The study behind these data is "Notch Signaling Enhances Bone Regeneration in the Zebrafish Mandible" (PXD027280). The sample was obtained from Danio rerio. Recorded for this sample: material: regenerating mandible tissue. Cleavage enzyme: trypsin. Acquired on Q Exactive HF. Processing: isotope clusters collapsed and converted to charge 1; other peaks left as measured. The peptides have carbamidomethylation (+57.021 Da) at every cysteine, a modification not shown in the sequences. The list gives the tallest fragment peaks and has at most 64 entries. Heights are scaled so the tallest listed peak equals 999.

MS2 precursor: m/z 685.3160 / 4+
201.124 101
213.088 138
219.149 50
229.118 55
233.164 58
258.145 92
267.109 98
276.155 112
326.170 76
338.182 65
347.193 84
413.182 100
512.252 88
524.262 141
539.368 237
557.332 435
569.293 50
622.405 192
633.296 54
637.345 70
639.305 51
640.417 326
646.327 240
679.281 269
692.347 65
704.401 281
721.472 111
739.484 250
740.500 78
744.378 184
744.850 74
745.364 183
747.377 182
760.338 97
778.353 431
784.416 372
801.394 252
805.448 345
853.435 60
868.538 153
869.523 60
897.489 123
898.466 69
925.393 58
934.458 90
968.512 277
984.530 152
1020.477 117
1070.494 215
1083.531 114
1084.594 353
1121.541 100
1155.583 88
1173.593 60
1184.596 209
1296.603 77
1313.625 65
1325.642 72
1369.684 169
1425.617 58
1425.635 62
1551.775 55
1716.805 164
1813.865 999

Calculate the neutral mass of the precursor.
The value is 2737.235 Da, the product of (m/z − 1.00728) and 4.

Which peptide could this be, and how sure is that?
- EHPWEVM[+15.9949]PDLYFYRDPEEIEK, 99%

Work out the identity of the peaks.
y14 1813.865 | b6 778.353 | b5 679.281 | y12^2 801.394 | y6 744.378 | y13 1716.805 | y2 276.155 | PWE internal 413.182 | b2 267.109 | b6-H2O 760.338 | y2-H2O 258.145 | PWEV internal 512.252 | y20-NH3^2 1296.603 | PDL internal 326.170 | y11^2 744.850 | y10 1325.642 | b7 925.393